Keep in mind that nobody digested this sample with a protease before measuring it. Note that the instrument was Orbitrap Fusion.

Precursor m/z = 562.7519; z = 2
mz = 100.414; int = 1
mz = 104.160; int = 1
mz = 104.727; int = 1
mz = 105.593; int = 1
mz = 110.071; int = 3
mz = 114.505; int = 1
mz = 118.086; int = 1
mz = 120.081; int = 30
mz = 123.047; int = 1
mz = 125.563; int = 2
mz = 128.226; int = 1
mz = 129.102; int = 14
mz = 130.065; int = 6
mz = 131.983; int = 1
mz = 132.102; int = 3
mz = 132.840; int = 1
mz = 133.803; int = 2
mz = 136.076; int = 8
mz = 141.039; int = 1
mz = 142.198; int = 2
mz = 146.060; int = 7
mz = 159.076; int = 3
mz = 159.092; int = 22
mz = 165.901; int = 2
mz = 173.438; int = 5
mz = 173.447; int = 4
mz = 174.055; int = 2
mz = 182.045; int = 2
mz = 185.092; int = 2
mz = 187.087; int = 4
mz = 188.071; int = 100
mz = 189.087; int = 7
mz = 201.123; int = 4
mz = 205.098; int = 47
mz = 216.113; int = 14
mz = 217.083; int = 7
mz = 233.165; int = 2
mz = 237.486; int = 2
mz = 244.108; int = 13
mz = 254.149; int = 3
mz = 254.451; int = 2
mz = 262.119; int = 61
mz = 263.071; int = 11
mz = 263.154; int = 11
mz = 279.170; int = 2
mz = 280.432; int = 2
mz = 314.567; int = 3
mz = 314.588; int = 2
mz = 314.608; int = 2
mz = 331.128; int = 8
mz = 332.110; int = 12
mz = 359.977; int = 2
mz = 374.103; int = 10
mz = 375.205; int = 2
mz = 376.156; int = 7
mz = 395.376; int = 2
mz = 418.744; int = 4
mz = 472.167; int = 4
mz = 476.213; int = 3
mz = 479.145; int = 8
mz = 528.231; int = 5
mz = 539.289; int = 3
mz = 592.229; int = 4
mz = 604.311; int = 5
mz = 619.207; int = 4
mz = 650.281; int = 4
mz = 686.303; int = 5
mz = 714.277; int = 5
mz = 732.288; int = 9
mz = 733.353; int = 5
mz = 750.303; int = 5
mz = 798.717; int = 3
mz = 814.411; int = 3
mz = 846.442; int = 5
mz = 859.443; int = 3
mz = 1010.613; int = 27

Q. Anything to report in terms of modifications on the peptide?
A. Yes. Modification list: oxidation on M4.

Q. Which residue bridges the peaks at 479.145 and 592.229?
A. Observed difference: 113.084. Matching residue: leucine or isoleucine (L/I). Residue mass: 113.084.

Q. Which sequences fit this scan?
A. SEDM[Oxidation]LSALGW
How sure: almost certain, 99%
Also possible: n/a

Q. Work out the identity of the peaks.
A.
mz,ion
262.119,y2
205.098,y1
159.092,immonium W
244.108,y2-H2O
332.110,b3
732.288,b7-H2O
479.145,b4
376.156,internal DM[Oxidation]L
189.087,a2
217.083,b2
686.303,b7-CH4SO
528.231,b5-CH4SO
750.303,b7
592.229,b5
187.087,y1-H2O
375.205,y3

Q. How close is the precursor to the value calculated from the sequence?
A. Calculated m/z 562.7501 implies an error of +3.3 ppm.